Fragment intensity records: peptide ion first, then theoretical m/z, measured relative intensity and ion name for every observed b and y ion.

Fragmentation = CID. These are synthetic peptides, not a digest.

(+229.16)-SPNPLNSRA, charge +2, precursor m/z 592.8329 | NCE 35
560.32 100 <y5>
868.46 27 <y8>
528.30 13 <b3>
317.20 11 <b1>
548.31 9 <b8++>
738.43 7 <b5>
657.37 5 <y6>
852.48 5 <b6>
333.19 2 <y3>
386.21 2 <y7++>
447.23 2 <y4>
771.41 2 <y7>
939.51 2 <b7>
414.26 1 <b2>
434.74 1 <y8++>

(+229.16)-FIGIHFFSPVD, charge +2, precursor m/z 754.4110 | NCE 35
687.89 100 <b10++>
589.83 36 <b8++>
638.36 34 <b9++>
546.32 31 <b7++>
1178.66 29 <b8>
660.43 21 <b4>
1091.62 20 <b7>
330.17 19 <y3>
711.33 17 <y6>
547.34 14 <b3>
399.25 13 <b5++>
797.49 12 <b5>
417.20 11 <y4>
564.27 11 <y5>
944.56 11 <b6>
472.78 10 <b6++>
848.39 8 <y7>
490.32 3 <b2>
509.75 3 <y9++>
1018.50 3 <y9>
1131.58 2 <y10>
377.24 1 <b1>
481.24 1 <y8++>
961.48 1 <y8>
1374.78 1 <b10>

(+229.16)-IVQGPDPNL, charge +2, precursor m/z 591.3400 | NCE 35
839.43 100 <y8>
442.32 63 <b2>
343.20 61 <y3>
570.38 48 <b3>
740.36 41 <y7>
612.30 33 <y6>
627.40 9 <b4>
555.28 8 <y5>
724.46 3 <b5>
246.14 2 <y2>
936.54 2 <b7>
1050.58 2 <b8>
458.22 1 <y4>

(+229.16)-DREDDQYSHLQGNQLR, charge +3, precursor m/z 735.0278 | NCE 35
715.38 100 <y6>
430.70 82 <b5++>
688.31 54 <b9++>
828.47 44 <y7>
373.19 40 <b4++>
587.33 35 <y5>
1343.68 29 <y11>
860.39 26 <b5>
808.88 23 <b11++>
745.37 22 <b4>
576.26 20 <b7++>
672.34 20 <y11++>
965.53 17 <y8>
619.78 16 <b8++>
929.94 16 <y15++>
1014.98 16 <b15++>
483.27 15 <y8++>
530.30 15 <y4>
958.44 15 <b14++>
494.73 12 <b6++>
744.85 12 <b10++>
345.20 11 <b1>
1052.56 10 <y9>
1458.71 10 <y12>
608.32 7 <y10++>
1238.55 7 <b8>
837.39 6 <b12++>
1151.52 6 <b7>
501.30 5 <b2>
526.78 5 <y9++>
894.41 5 <b13++>
988.45 5 <b6>
251.15 4 <b2++>
315.67 4 <b3++>
630.34 4 <b3>
787.37 4 <y13++>
1215.62 4 <y10>
288.20 2 <y2>
416.26 2 <y3>
851.89 2 <y14++>
414.74 1 <y7++>
1375.61 1 <b9>
1573.74 1 <y13>

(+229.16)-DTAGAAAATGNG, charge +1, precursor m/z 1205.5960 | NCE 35
787.41 100 <b7>
858.45 92 <b8>
716.38 83 <b6>
645.34 61 <b5>
959.50 56 <b9>
1130.56 51 <b11>
574.30 27 <b4>
1016.52 18 <b10>
517.28 15 <b3>
446.24 8 <b2>
345.20 6 <b1>
861.41 3 <y11>
760.36 2 <y10>
689.32 1 <y9>

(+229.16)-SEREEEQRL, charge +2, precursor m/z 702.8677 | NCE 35
637.32 100 <b8++>
989.47 73 <b6>
416.26 45 <y3>
860.43 23 <b5>
545.30 17 <y4>
674.35 15 <y5>
731.39 11 <b4>
446.24 10 <b2>
959.49 8 <y7>
602.35 7 <b3>
803.39 7 <y6>
480.25 5 <y7++>
559.27 5 <b7++>
1117.53 5 <b7>
544.77 3 <y8++>
430.72 2 <b5++>
495.24 2 <b6++>
317.20 1 <b1>

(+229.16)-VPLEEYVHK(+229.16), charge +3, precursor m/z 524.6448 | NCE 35
513.33 100 <y2>
376.28 61 <y1>
257.17 59 <y2++>
797.46 54 <b5>
960.52 27 <b6>
1059.59 24 <b7>
452.76 21 <y5++>
598.83 21 <b8++>
668.42 20 <b4>
612.40 16 <y3>
388.24 15 <y4++>
622.35 15 <y8++>
306.71 14 <y3++>
329.24 10 <b1>
517.28 7 <y6++>
539.38 7 <b3>
426.29 3 <b2>
775.47 3 <y4>
573.82 2 <y7++>